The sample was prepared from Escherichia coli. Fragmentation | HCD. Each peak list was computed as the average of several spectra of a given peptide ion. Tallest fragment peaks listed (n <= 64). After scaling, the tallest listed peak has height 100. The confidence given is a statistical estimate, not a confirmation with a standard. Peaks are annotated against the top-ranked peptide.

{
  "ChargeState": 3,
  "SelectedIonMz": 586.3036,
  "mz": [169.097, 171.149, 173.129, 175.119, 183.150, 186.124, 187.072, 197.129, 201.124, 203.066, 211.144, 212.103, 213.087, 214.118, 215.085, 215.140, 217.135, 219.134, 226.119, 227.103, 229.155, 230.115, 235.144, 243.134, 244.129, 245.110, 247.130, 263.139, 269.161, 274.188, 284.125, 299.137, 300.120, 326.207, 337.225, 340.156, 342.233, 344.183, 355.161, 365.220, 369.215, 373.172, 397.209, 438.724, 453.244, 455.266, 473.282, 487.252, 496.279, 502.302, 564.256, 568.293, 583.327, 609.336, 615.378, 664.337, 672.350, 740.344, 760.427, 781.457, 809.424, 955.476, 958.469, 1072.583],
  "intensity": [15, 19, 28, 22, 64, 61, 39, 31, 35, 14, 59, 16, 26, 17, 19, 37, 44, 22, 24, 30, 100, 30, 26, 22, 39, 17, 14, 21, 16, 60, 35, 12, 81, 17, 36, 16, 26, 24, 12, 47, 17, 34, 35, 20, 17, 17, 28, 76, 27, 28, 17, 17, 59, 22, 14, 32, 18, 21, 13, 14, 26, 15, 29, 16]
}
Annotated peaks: y1 175.119, y2 274.188, y4 502.302, y5 615.378, y8^2 487.252, b2 243.134, a2 215.140, a3 344.183
Matches:
#1 EIEEGLIN[+0.9840]N[+0.9840]QILDVR - 90%
Modified residues: deamidation on N8 and deamidation on N9
Molecular formula: C75H125N19O29
Calculated monoisotopic mass: 1755.8891 Da
Matched intensity: 15%
Bond coverage: 6 of 14
From protein: DNA-directed RNA polymerase subunit omega (rpoZ, P0A800)
Protein positions: 53-67